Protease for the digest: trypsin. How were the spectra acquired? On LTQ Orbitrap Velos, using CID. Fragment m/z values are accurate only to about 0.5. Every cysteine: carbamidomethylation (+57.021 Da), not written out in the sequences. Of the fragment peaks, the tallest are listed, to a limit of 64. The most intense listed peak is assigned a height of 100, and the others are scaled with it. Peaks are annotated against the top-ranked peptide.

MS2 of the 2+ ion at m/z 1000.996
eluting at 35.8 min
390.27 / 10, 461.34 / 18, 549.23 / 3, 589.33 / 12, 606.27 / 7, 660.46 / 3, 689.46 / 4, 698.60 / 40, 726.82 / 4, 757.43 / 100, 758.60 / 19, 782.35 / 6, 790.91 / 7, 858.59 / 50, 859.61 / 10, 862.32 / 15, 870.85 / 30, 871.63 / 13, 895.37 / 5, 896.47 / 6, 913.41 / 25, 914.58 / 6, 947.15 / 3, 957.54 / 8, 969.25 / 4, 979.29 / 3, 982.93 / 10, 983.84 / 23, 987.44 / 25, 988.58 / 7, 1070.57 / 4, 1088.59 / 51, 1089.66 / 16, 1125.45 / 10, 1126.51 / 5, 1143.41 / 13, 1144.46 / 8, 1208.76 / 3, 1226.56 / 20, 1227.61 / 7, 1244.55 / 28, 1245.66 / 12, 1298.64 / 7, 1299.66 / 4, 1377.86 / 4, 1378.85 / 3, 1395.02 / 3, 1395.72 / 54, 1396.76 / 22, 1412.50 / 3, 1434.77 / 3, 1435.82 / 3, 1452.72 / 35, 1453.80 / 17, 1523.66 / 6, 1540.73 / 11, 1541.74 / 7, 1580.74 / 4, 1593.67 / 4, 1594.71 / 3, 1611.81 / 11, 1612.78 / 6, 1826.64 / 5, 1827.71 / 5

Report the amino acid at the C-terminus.
Arginine (R).

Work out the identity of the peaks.
y3 (390.27); y4 (461.34); b4 (549.23); y5 (589.33); b5 (606.27); y6 (660.46); y13-H2O(2+) (689.46); y13(2+) (698.60); y14(2+) (726.82); y7 (757.43); y7 iso1 (758.60); b7-H2O (782.35); y15(2+) (790.91); y8 (858.59); y8 iso1 (859.61); y16(2+) (870.85); b8-H2O (895.37); b8-NH3 (896.47); b8 (913.41); b8 iso1 (914.58); y9 (987.44); y9 iso1 (988.58); y10-H2O (1070.57); y10 (1088.59); y10 iso1 (1089.66); b10-H2O (1125.45); b10 (1143.41); b10 iso1 (1144.46); b11-H2O (1226.56); b11 (1244.55); b11 iso1 (1245.66); y12 (1298.64); y12 iso1 (1299.66); y13-H2O (1377.86); y13-H2O iso1 (1378.85); y13 (1395.72); y13 iso1 (1396.76); y14-H2O (1434.77); y14-H2O iso1 (1435.82); y14 (1452.72); y14 iso1 (1453.80); b14-NH3 (1523.66); b14 (1540.73); b14 iso1 (1541.74); y15 (1580.74); b15-H2O (1593.67); b15 (1611.81); b15 iso1 (1612.78)

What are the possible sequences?
LFCQGPPLTETPAQASQR
Chance of being right: 0.99

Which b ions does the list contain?
b4, b5, b8, b10, b11, b14 and b15.

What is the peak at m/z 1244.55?
The peak at m/z 1244.55 is assigned to b11, which represents the first 11 residues (LFCQGPPLTET), charge 1+.

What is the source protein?
Peptide hydrolase (BN1723_009103, A0A0G4KLM0), residues 267 to 284; number of other genes with the same peptide: 4.